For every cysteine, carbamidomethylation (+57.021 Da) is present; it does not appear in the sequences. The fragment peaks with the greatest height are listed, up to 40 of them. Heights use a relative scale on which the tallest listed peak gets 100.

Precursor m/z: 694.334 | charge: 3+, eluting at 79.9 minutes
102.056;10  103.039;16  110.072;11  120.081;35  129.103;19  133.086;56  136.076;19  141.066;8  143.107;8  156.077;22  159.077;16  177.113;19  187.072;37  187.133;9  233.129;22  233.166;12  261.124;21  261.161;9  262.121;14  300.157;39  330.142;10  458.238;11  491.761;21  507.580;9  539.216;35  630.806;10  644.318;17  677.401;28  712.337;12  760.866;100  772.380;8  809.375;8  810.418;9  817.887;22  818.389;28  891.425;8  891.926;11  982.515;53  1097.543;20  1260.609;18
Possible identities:
- GELFNPYYDPLQWKSSH - 0.99
PTMs: none
Share of listed intensity explained: 78%
Protein match: Secretogranin-1 (CHGB, P05060)
Protein positions: 519-535
Fragment matches: {"imm E": 102.056, "imm H": 110.072, "imm F": 120.081, "imm Y": 136.076, "y1": 156.077, "a2": 159.077, "b2": 187.072, "int PY-28": 233.129, "int LF-28": 233.166, "int PY": 261.124, "int LF": 261.161, "int FN": 262.121, "b3": 300.157, "y3": 330.142, "y4": 458.238, "y8^2": 491.761, "int PYYD": 539.216, "y10^2": 630.806, "y5": 644.318, "y11^2": 712.337, "y12^2": 760.866, "y6": 772.380, "y13-17^2": 809.375, "y13^2": 817.887, "y13^2 M+1": 818.389, "y14^2": 891.425, "y14^2 M+1": 891.926, "y8": 982.515, "y9": 1097.543, "y10": 1260.609}

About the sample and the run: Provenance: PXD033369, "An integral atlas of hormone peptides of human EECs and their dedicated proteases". Origin (species): Homo sapiens. Human ileum-derived organoids with doxycycline-inducible NEUROG3 were differentiated into enteroendocrine cells to study prohormone processing. CRISPR-Cas9 knockouts of hormone-processing proteases (PCSK1, PCSK2, PCSK1/PCSK2, CPE, CPB1 and others) were compared with parental and wild-type sibling clones by peptidomics of intracellular lysates and stimulated secretomes, in technical triplicates. Sample details: genotype: wild type. Sample preparation did not include digestion with a protease. The data come from Orbitrap Exploris 480.